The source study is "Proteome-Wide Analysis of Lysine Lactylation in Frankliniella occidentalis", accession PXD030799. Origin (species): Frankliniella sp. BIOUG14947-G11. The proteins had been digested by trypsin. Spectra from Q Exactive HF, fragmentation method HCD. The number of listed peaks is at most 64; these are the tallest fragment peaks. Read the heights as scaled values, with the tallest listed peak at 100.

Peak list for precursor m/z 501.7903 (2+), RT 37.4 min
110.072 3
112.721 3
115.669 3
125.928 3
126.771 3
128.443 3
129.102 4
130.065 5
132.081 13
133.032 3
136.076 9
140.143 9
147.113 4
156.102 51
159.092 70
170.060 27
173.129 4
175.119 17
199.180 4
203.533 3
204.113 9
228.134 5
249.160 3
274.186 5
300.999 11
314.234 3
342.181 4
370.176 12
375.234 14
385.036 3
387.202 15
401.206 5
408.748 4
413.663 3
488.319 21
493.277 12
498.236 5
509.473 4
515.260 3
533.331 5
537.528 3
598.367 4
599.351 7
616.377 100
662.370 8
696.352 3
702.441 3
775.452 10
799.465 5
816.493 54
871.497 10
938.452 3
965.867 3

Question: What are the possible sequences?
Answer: {"WK(+72.02)QLTVR": "highly likely"}

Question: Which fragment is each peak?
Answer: W immonium = 159.092; y1 = 175.119; y2 = 274.186; b2-17 = 370.176; y3 = 375.234; b2 = 387.202; y6^2+ = 408.748; y4 = 488.319; prec-17^2+ = 493.277; b3-17 = 498.236; b3 = 515.260; y5-18 = 598.367; y5-17 = 599.351; y5 = 616.377; y6-17 = 799.465; y6 = 816.493

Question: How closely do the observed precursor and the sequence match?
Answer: The error is +0.2 ppm, given a calculated m/z of 501.7902.

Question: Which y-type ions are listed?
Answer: y1, y2, y3, y4, y5 and y6.

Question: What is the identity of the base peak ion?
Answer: The ion y5 accounts for m/z 616.377: the last 5 residues (QLTVR), charge 1+.